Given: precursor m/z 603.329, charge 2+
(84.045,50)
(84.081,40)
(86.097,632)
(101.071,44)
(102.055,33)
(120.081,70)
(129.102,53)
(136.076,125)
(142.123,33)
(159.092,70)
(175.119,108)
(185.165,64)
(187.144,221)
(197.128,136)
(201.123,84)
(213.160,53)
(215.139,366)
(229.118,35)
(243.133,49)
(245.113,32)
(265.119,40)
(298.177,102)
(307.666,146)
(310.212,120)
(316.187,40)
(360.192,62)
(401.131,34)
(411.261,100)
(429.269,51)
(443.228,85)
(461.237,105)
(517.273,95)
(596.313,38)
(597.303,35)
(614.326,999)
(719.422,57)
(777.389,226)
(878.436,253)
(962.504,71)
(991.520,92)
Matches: {"LTITYPPSTGR": "99%"}
Share of listed intensity explained: 78%; Cleavages seen: 6 of 10; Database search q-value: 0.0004; Measured neutral mass: 1204.643 Da; Order not fixed by the main ion series: L1-T2, P7-G10
Annotated peaks:
175.12 → y1
517.27 → y5
614.33 → y6
307.67 → y6^2
777.39 → y7
878.44 → y8
991.52 → y9
215.14 → b2
429.27 → b4
596.31 → y6-H2O
597.30 → y6-NH3
197.13 → b2-H2O
310.21 → b3-H2O
411.26 → b4-H2O
187.14 → a2
265.12 → internal-TY
298.18 → internal-TIT-H2O
316.19 → internal-TIT
86.10 → imm(L/I)
136.08 → imm(Y)

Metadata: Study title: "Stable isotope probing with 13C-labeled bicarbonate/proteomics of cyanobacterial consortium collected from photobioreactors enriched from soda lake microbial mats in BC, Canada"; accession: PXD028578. Sampled organism(s): Phormidium sp. OSCR. Conditions of this sample: material: cell pellet; treatment: 13C-bicarbonate (2% 13C); setting: stirred photobioreactor, 16:8 h light:dark. Digestion protease: trypsin. MS2 spectra: HCD, acquired on Q Exactive.